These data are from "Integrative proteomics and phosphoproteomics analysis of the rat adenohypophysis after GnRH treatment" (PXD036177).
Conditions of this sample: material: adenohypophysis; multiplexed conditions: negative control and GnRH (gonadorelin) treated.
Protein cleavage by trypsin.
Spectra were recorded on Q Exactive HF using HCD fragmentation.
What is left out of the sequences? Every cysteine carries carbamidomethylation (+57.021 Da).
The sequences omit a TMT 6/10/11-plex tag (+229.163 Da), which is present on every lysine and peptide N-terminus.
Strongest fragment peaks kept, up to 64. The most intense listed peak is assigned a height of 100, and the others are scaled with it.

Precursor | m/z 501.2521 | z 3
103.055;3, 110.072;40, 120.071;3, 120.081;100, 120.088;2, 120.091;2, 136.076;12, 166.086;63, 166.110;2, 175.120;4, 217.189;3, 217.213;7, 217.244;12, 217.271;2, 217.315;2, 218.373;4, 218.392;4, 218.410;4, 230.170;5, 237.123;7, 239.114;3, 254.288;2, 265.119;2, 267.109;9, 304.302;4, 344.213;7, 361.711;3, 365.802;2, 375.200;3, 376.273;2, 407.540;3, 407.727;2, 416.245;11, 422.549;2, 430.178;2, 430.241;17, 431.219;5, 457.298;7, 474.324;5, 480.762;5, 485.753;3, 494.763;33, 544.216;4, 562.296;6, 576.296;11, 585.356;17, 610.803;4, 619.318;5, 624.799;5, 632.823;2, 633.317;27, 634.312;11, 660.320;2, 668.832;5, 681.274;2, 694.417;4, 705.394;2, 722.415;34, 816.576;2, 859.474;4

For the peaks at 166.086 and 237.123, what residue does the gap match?
Peak-to-peak difference 71.037; matches alanine (A), residue mass 71.037.

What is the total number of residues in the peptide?
A total of 10 residues.

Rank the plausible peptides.
NLQHHEYNAF
How sure: 0.99

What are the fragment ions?
110.072 -> immonium H, 120.081 -> immonium F, 136.076 -> immonium Y, 166.086 -> y1, 230.170 -> cleaved tag, 237.123 -> y2, 239.114 -> int. HE-CO, 267.109 -> int. HE, 344.213 -> b1, 361.711 -> b4^2, 430.241 -> b5^2, 457.298 -> b2, 485.753 -> b6-H2O^2, 494.763 -> b6^2, 544.216 -> int. HEYN, 576.296 -> b7^2, 585.356 -> b3, 624.799 -> b8-NH3^2, 633.317 -> b8^2, 660.320 -> b9-NH3^2, 668.832 -> b9^2, 694.417 -> a4, 705.394 -> b4-NH3, 722.415 -> b4, 859.474 -> b5

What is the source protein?
NADH dehydrogenase [ubiquinone] flavoprotein 3, mitochondrial (Ndufv3, Q6PCU8), residues 73 to 82; it is shared, with other genes numbering 1.